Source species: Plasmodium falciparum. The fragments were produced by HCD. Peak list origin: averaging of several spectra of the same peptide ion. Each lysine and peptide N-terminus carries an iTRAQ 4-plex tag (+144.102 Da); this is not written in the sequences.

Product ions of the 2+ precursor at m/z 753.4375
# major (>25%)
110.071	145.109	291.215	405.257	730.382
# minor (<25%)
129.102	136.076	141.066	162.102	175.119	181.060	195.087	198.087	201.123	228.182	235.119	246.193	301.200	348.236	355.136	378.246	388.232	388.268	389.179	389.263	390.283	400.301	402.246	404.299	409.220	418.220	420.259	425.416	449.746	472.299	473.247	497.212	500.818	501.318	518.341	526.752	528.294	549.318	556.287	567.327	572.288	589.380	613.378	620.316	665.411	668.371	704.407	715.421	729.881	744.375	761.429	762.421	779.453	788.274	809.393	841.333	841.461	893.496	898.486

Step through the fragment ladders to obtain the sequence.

The precursor's neutral mass is 1504.860 Da, given m/z 753.4375 and charge 2+.

Beginning at water plus a proton (19.018), read the y ions from the C-terminus:
y1 291.215: +272.197 = K(+144.10)
y2 405.257: +114.042 = N
y3 518.341: +113.084 = L/I
y4 665.411: +147.070 = F
y5 779.453: +114.042 = N
y6 893.496: +114.043 = N
Whole peptide (MH+) minus the last y ion: 612.37 = a gap (residues unknown)

Start at 1.007 (a proton) and follow the b series from the N-terminus:
b? 613.378: +612.371 = a gap (residues unknown)
b? 841.461: +228.083 = a gap, perhaps M + P, or N + N

From these steps alone: <612.371>NNFLNK. Leu and Ile weigh the same, so both are written L.

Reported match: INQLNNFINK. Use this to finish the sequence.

[iTRAQ4plex]-INQL weighs 612.372, for the gap of 612.371.
The whole peptide comes to 1504.861 Da, against 1504.860 measured.

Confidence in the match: secure
Fragment ions:
291.215 → y1+
145.109 → tag ion
405.257 → y2+
501.318 → y3-NH3+
518.341 → y3+
613.378 → b4+
388.232 → y2-NH3+
893.496 → y6+
665.411 → y4+
779.453 → y5+
841.461 → b6+
762.421 → y5-NH3+
472.299 → a3+